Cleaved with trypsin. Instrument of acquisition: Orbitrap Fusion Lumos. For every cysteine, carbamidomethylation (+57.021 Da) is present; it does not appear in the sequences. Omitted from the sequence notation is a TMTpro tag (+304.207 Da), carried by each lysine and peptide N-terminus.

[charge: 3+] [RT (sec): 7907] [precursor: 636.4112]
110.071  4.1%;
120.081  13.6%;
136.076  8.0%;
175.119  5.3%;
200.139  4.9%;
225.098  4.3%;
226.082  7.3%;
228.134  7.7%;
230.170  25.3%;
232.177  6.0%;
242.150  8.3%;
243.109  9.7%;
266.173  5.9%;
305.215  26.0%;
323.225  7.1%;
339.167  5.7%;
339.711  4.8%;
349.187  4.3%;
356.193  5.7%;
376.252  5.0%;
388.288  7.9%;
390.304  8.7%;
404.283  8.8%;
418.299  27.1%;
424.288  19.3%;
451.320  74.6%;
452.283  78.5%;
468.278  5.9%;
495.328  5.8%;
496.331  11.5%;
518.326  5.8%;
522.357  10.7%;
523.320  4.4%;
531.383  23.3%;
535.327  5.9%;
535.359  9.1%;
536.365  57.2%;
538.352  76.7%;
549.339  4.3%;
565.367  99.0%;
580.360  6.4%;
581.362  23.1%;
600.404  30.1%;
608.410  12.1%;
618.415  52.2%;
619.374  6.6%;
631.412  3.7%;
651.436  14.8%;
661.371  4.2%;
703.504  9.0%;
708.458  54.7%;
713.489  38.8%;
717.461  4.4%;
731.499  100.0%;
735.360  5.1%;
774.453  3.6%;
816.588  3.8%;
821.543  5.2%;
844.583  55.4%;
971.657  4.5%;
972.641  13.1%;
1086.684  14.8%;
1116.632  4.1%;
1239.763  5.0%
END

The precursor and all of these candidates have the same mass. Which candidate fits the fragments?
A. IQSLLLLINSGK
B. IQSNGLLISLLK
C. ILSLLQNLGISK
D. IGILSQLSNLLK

Selected: C, ILSLLQNLGISK.

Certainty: high, 99%
Fragment assignments: y1 (451.320) | y2 (538.352) | y3 (651.436) | y4 (708.458) | y5 (821.543) | b1 (418.299) | b2 (531.383) | b3 (618.415) | b4 (731.499) | b5 (844.583) | b6 (972.641) | b7 (1086.684) | y7-18^2+ (523.320) | y8-17^2+ (580.360) | b3-18 (600.404) | b4-18 (713.489) | b9-17 (1239.763) | a1 (390.304) | a4 (703.504) | a5 (816.588) | int. NL-28 (200.139) | int. NL (228.134) | int. LQ (242.150) | int. QN (243.109) | int. LQN (356.193) | cleaved tag (305.215)